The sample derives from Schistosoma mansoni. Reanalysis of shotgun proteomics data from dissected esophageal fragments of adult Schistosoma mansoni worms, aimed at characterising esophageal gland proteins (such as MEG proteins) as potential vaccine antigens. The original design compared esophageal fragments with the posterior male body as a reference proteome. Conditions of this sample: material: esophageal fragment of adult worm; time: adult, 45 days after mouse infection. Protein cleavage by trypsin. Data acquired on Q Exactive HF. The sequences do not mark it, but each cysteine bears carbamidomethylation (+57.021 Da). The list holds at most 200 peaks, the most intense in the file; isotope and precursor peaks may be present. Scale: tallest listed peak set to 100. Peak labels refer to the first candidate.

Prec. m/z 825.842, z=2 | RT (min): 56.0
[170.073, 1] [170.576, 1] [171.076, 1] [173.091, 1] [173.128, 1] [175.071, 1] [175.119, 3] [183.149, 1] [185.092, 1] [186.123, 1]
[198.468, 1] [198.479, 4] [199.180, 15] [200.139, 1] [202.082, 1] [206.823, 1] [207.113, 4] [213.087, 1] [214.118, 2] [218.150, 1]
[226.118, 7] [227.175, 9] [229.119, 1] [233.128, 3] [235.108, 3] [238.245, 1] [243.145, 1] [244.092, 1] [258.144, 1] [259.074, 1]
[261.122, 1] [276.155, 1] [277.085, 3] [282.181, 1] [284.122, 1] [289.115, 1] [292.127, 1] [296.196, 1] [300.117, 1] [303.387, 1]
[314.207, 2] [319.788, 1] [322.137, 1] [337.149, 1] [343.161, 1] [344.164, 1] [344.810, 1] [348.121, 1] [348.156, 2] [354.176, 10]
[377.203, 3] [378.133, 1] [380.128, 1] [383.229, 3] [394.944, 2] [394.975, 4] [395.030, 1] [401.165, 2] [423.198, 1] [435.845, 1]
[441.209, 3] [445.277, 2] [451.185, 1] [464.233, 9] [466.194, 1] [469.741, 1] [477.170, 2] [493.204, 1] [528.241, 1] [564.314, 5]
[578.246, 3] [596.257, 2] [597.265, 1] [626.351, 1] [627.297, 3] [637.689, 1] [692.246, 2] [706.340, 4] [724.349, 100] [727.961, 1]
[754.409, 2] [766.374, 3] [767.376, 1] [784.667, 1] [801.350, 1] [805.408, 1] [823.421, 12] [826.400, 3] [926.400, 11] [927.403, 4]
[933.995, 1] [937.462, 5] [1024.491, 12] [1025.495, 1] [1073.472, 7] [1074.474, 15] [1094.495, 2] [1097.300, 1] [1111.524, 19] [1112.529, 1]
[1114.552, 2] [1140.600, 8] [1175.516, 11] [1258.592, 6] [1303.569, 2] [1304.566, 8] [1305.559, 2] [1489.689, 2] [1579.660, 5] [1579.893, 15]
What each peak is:
175.119 y1
564.314 y4
766.374 y6
926.400 y7
1073.472 y8
1303.569 y10
1579.660 y12
348.121 b3
477.170 b4
528.241 y8-H2O^2
284.122 b3-CH4SO
173.091 a2
767.376 y6 isotope
927.403 y7 isotope
Assignment: AEM(+15.99)ETFCSDLFER - 90%
Modified residues: oxidation on M3
Molecular formula: C69H103N17O26S2
Precursor neutral mass: 1649.669 Da
Order taken from the database: E2-M3, S8-D9, L10-E12
Probable co-eluting peptide: IISSPQQSFGSSFSSNVPYSTEK, charge 3, m/z 826.40; its peaks: b2 227.175, y2 276.155, b3 314.207, y3 377.203, y4 464.233, b6 626.351, y5 627.297, y6 724.349, b7 754.409, y7 823.421, y8 937.462, y9 1024.491, y10 1111.524, y11 1258.592, y14 1489.689